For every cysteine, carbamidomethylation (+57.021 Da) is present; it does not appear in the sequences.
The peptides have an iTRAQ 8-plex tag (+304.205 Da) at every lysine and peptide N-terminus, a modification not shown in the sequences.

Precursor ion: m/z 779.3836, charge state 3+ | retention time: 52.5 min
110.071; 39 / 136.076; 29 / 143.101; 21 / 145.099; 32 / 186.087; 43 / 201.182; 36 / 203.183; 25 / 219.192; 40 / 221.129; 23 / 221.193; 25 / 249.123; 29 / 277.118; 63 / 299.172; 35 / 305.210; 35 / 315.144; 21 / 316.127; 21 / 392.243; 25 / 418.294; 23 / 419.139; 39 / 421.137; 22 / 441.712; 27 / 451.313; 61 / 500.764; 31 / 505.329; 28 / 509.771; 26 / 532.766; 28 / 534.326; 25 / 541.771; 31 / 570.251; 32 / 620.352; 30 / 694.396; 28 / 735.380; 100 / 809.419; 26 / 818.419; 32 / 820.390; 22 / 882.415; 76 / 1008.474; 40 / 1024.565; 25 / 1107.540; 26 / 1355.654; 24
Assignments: 570.251 is y5; 820.390 is y7 +HL; 1008.474 is y9 +TS; 1107.540 is y10 +V; 1355.654 is y12 +TF; 392.243 is b1 +S; 505.329 is b2 +L; 620.352 is b3 +D; 735.380 is b4 +D; 882.415 is b5 +M[Oxidation]; 818.419 is b5-CH4SO; 110.071 is imm H; 305.210 is tag ion
Candidate peptides:
1) SLDDM[Oxidation]VTFVTSHLGHDEL (very high)
Mods: oxidation on M5; Mass error: -0.8 ppm; Matched intensity: 38%; Backbone bonds with an ion: 10 of 17; Neutral mass: 2335.129 Da; Residues whose order the peaks leave open: T7-F8, T10-S11, H12-L13, G14-L18

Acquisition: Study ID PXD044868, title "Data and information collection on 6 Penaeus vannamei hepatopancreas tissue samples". The sample was taken from Penaeus vannamei. Conditions of this sample: material: hepatopancreas; treatment: white spot syndrome virus infection; time: 12 h post infection. Proteolysis was carried out with trypsin. MS used: Q Exactive HF.